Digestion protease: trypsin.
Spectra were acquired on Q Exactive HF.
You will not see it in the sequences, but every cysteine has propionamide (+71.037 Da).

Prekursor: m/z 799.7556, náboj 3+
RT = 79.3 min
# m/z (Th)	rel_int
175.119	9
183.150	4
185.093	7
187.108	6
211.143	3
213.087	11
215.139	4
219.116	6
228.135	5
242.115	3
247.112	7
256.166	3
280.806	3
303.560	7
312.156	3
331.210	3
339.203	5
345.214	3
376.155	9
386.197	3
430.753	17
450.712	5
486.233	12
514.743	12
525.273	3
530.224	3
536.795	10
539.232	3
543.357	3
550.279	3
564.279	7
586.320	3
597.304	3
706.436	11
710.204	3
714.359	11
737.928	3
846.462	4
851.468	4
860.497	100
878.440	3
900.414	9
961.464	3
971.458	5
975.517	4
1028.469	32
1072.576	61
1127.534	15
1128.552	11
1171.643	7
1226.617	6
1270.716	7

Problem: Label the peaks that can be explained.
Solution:
- y1 +R, 175.119
- y3 +GV, 331.210
- y5 +LV, 543.357
- y6 +Y, 706.436
- y8 +PG, 860.497
- y8^2+, 430.753
- y9 +D, 975.517
- y10 +P, 1072.576
- y10^2+, 536.795
- y11 +V, 1171.643
- y11^2+, 586.320
- y12 +V, 1270.716
- b2 +M(ox)V, 247.112
- b3 +E, 376.155
- b6 +PIQ, 714.359
- b8 +GE, 900.414
- b9 +A, 971.458
- b10 +G, 1028.469
- b11 +V, 1127.534
- b12 +V, 1226.617
- b3-CH4SO, 312.156
- a2, 219.116
- internal PI-CO, 183.150
- internal PD-CO, 185.093
- internal PI, 211.143
- internal PD, 213.087
- internal AGV, 228.135
- internal GVV, 256.166
- internal PIQ, 339.203
- internal PDPGY, 530.224

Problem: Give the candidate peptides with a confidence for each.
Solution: M(ox)VEPIQGEAGVVVPDPGYLVGVR
How sure: 0.99

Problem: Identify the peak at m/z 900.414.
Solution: Ion b8 is the peak at m/z 900.414: the first 8 residues (MVEPIQGE), charge 1+.

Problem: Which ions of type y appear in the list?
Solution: y1, y3, y5, y6, y8, y9, y10, y11 and y12.

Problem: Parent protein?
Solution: Ornithine aminotransferase, mitochondrial (OAT, Q3ZCF5), residues 228 to 250.

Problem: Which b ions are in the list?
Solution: b2, b3, b6, b8, b9, b10, b11 and b12.